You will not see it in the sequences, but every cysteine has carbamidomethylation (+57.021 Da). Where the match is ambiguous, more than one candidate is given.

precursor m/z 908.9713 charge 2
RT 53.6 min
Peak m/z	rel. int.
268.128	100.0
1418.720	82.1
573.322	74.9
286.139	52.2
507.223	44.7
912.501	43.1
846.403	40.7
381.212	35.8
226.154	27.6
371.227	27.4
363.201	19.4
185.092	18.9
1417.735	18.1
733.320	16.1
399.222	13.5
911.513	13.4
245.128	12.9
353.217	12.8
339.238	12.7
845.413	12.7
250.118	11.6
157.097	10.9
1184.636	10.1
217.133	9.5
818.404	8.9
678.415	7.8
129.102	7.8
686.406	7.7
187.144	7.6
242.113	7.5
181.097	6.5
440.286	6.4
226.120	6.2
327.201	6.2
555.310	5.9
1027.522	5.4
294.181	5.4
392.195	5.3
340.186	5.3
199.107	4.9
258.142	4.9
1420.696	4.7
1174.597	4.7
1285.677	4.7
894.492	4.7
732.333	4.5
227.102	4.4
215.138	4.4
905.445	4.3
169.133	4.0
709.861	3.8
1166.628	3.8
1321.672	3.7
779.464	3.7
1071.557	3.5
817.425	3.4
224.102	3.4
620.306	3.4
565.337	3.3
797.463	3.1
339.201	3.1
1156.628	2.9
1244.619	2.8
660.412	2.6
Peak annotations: b3-H2O (268.13); y12 (1418.72); y5 (573.32); b3 (286.14); int PFFD (507.22); y8 (912.50); b4-H2O (381.21); int PK (226.15); a4 (371.23); b2 (185.09); int PFFDPQ(+0.98) (733.32); b4 (399.22); int PF (245.13); int IPK (339.24); a2 (157.10); int PF-CO (217.13); int PQ(+0.98)IPKL (678.42); y6 (686.41); int TI-CO (187.14); int PT-H2O (181.10); int PKLT (440.29); y5-H2O (555.31); y9 (1027.52); int PFF (392.20); int PQ(+0.98)I (340.19); int PT (199.11); a3 (258.14); y10 (1174.60); y8-H2O (894.49); int PQ(+0.98) (227.10); int TI (215.14); b8 (905.45); y12 2+ (709.86); y11 (1321.67); int PQ(+0.98)IPK (565.34); b11 (1244.62)
Top candidate: SPTIPFFDPQ(+0.98)IPKLTD - confident
Modifications: deamidation on Q10; Chemical formula: C86H129N17O26; Calculated monoisotopic mass: 1815.9295 Da; Precursor error: -0.8 ppm; Matched intensity: 75%; Species: Homo sapiens

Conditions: The sample comes from Homo sapiens. Breast milk peptide extracts analysed by HPLC-high resolution MS/MS on a Q Exactive instrument; peptides matched to bovine milk proteins. Sample details: material: breast milk. Fragmentation was carried out by HCD.